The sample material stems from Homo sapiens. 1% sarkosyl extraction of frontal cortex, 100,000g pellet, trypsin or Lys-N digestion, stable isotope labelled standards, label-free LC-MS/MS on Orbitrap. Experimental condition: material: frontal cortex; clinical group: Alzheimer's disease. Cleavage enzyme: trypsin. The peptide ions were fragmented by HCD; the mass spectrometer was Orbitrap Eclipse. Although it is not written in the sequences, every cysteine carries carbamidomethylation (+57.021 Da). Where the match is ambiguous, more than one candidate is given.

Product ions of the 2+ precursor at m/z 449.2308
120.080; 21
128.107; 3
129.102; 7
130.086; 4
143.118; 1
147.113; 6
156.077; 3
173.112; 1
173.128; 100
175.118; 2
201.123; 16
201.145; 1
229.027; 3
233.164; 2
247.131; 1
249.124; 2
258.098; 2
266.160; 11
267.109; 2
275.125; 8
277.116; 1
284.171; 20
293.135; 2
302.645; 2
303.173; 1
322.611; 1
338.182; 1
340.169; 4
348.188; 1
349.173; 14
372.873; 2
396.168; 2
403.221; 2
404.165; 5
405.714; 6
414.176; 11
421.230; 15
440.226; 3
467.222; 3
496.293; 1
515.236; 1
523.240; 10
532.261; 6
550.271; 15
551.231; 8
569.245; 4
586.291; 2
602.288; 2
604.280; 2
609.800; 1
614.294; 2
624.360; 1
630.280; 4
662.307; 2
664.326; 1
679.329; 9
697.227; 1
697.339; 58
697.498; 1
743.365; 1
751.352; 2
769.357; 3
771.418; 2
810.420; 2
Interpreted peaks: [(147.113, "y1"), (284.171, "y2"), (421.230, "y3"), (550.271, "y4"), (697.339, "y5"), (349.173, "y5++"), (810.420, "y6"), (405.714, "y6++"), (201.123, "b2"), (348.188, "b3"), (614.294, "b5"), (751.352, "b6"), (129.102, "y1-H2O"), (130.086, "y1-NH3"), (266.160, "y2-H2O"), (403.221, "y3-H2O"), (532.261, "y4-H2O"), (679.329, "y5-H2O"), (340.169, "y5-H2O++"), (173.128, "a2"), (440.226, "p-H2O++"), (247.131, "HH-CO internal"), (249.124, "FE-CO internal"), (267.109, "EH internal"), (275.125, "HH internal"), (277.116, "FE internal"), (396.168, "FEH-H2O internal"), (404.165, "EHH internal"), (414.176, "FEH internal"), (551.231, "FEHH internal"), (120.080, "Imm-F")]
Candidates, best first: {"SLFEHHK": "near certain, 99%"}
PTMs: none; Calculated mass: 896.4505 Da; Mass error: -3.8 ppm; Matched intensity: 84%; Bonds covered: 6 of 6; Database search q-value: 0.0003; Order not fixed by the main ion series: none